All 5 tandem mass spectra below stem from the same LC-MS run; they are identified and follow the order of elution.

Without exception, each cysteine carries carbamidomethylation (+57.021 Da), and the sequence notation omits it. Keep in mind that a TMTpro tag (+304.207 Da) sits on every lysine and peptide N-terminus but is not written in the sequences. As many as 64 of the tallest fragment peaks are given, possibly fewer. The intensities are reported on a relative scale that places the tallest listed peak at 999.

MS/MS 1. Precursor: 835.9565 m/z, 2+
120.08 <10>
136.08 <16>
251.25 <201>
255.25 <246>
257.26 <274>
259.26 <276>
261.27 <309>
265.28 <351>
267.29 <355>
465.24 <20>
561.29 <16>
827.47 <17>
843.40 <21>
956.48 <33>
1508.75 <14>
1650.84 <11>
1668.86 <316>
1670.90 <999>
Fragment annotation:
precursor: 1670.90
b(6): 956.48
b(5): 843.40
b(1): 465.24
immonium Y: 136.08
Interpretation: CGTYGIYTK (probable, 90%)
Molecular formula: C63[13C]14H121N13[15N]4O21S
Neutral mass: 1669.898 Da

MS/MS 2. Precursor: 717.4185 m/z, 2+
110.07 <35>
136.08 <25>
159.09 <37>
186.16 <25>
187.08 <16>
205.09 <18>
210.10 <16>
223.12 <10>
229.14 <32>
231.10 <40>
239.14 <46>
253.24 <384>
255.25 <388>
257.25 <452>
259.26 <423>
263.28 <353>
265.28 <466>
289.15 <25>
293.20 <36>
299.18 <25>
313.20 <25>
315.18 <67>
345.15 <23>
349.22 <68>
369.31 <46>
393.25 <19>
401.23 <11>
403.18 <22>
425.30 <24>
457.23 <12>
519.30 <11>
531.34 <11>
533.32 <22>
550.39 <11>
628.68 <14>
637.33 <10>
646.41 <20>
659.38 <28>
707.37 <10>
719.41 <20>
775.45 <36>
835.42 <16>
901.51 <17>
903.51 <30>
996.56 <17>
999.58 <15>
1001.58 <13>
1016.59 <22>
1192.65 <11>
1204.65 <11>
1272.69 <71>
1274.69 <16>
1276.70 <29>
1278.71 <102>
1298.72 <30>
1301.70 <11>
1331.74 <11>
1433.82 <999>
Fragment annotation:
precursor: 1433.82
b(4): 775.45
b(5): 903.51
y(6): 659.38
b(2): 533.32
b(6): 1016.59
b(3): 646.41
y(8): 901.51
Interpretation: EVLEQLVGSR (probable, 90%)
Molecular formula: C56[13C]7H109N15[15N]2O20
Neutral mass: 1432.822 Da

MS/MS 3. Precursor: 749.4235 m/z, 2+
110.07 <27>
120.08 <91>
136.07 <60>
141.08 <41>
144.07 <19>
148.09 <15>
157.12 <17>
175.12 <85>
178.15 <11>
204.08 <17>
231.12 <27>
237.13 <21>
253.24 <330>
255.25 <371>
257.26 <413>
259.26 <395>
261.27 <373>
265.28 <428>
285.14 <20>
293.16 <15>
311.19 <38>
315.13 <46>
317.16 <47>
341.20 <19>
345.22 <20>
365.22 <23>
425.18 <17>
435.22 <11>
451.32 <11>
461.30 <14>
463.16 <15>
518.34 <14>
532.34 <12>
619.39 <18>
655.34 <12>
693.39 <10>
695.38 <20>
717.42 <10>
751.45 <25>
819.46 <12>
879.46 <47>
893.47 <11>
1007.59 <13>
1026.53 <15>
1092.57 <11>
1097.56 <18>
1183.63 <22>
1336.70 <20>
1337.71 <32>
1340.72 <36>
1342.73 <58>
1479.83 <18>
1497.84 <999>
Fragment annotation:
precursor: 1497.84
immonium F: 120.08
y(1): 175.12
b(5): 879.46
y(5): 619.39
b(7): 1097.56
b(6): 1026.53
y(7): 819.46
y(9): 1092.57
Interpretation: TICAEFAILR (probable, 90%)
Molecular formula: C61[13C]7H113N15[15N]2O18S
Neutral mass: 1496.832 Da

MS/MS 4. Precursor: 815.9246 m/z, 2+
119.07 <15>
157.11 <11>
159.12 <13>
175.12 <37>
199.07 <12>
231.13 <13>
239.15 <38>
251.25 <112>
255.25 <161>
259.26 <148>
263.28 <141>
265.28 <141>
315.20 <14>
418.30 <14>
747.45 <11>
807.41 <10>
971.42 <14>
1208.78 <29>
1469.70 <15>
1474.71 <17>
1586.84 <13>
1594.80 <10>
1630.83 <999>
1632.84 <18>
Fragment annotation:
y(1): 175.12
y(8): 971.42
b(1): 418.30
b(4): 747.45
precursor-17^2+: 807.41
Interpretation: LLESFENMTSR (probable, 90%)
Molecular formula: C64[13C]7H116N16[15N]2O23S
Neutral mass: 1629.835 Da

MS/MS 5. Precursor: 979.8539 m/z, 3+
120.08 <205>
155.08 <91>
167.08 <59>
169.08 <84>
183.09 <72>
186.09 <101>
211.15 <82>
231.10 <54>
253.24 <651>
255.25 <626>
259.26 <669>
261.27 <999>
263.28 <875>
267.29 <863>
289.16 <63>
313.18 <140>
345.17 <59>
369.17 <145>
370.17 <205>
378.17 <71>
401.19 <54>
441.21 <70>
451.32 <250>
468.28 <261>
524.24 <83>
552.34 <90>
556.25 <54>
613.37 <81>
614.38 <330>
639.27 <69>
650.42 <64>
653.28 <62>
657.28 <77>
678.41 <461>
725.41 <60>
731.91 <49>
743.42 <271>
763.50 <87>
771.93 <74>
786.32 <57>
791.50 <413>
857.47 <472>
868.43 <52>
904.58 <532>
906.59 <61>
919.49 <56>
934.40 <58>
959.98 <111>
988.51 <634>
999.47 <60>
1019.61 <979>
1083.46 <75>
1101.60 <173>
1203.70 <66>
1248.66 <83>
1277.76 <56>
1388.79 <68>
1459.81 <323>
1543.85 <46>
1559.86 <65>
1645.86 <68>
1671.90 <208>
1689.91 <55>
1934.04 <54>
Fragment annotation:
b(6): 1019.61
y(5): 988.51
b(5): 904.58
y(4): 857.47
b(3): 678.41
b(4): 791.50
y(2): 614.38
b(11): 1459.81
y(3): 743.42
b(1): 468.28
y(1): 451.32
b(13)-18: 1671.90
internal PSGQ: 370.17
immonium F: 120.08
y(6): 1101.60
y(14)^2+: 959.98
internal GQ: 186.09
internal PLIID: 552.34
a(4): 763.50
y(7): 1248.66
internal PL: 211.15
internal PSGQA: 441.21
b(10): 1388.79
b(8): 1203.70
a(3): 650.42
y(3)-18: 725.41
b(13): 1689.91
internal TE: 231.10
Interpretation: YPLIIDPSGQATEFIMNEYK (secure, 99%)
Molecular formula: C123[13C]14H211N25[15N]4O39S
Neutral mass: 2936.540 Da

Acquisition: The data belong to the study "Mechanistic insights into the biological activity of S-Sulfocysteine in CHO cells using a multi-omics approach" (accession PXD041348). In terms of species, the sample is from Cricetulus griseus. Sample conditions: run type: fraction series; strain: CHO-K1 GS; material: cells; extract: tryptic peptides, high pH reversed-phase fraction; fraction: fraction 3. Cleaved with trypsin. The mass spectrometer used for acquisition was timsTOF Pro.